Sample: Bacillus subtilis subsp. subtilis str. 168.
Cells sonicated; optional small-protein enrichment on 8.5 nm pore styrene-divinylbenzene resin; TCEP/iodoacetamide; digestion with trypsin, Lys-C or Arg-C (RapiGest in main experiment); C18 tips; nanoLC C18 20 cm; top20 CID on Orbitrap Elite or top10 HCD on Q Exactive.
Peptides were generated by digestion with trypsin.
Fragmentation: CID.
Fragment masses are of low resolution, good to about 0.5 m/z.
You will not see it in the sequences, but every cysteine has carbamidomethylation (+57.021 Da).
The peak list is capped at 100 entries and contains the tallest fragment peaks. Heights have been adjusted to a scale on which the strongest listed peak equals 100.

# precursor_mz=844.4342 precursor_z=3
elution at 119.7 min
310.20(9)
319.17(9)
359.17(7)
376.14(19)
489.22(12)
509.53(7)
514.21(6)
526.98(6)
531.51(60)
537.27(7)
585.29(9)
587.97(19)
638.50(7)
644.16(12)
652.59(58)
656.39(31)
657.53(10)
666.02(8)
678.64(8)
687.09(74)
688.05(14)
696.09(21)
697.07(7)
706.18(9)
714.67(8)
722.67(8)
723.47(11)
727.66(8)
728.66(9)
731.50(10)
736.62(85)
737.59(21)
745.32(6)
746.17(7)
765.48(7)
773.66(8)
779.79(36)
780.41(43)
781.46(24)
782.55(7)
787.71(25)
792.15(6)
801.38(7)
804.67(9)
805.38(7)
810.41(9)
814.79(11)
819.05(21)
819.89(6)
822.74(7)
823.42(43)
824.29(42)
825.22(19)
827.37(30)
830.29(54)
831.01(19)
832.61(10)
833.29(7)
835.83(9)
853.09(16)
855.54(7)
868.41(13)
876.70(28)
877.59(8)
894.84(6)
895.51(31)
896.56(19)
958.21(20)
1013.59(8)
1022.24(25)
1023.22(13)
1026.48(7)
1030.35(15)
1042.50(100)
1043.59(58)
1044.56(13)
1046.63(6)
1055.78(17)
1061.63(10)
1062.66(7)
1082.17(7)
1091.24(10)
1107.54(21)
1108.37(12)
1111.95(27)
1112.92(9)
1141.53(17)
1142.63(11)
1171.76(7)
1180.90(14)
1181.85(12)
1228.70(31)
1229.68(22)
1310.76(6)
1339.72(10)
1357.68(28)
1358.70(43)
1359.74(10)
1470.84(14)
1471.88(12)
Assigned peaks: 310.20 y(2) +YK, 537.27 y(4) +NI, 723.47 y(6) +GE, 780.41 y(7) +G, 895.51 y(8) +D, 1042.50 y(9) +F, 1141.53 y(10) +V, 1228.70 y(11) +S, 1357.68 y(12) +E, 1470.84 y(13) +I, 804.67 y(14)^2 +H, 853.09 y(15)^2 +P, 958.21 y(17)^2 +PI, 1022.24 y(18)^2 +K, 1180.90 y(21)^2 +FGI, 787.71 y(21)^3, 319.17 b(2) +[Carbamyl]-QF, 376.14 b(3) +G, 489.22 b(4) +I, 827.37 b(7) +KPI, 1061.63 b(9) +PH, 531.51 b(9)^2, 587.97 b(10)^2 +I, 652.59 b(11)^2 +E, 696.09 b(12)^2 +S, 745.32 b(13)^2 +V, 819.05 b(14)^2 +F, 876.70 b(15)^2 +D, 1171.76 y(21)-18^2, 359.17 b(3)-17, 687.09 b(12)-18^2, 781.46 y(7) isotope, 896.56 y(8) isotope, 1043.59 y(9) isotope, 1062.66 b(9) isotope, 1142.63 y(10) isotope, 1229.68 y(11) isotope
Assignment: [Carbamyl]-QFGIKPIPHIESVFDGGENIYK
Assignment confidence: 85%
Runners-up: none of these 15%
PTMs: carbamylation on the N-terminus
Calculated mass: 2530.2856 Da
Explained intensity: 51%
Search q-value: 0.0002
From protein: 5-amino-6-(5-phospho-D-ribitylamino)uracil phosphatase YwtE (ywtE, P96741)
Protein positions: 146-167
Organism: Bacillus subtilis
Precursor neutral mass: 2530.281 Da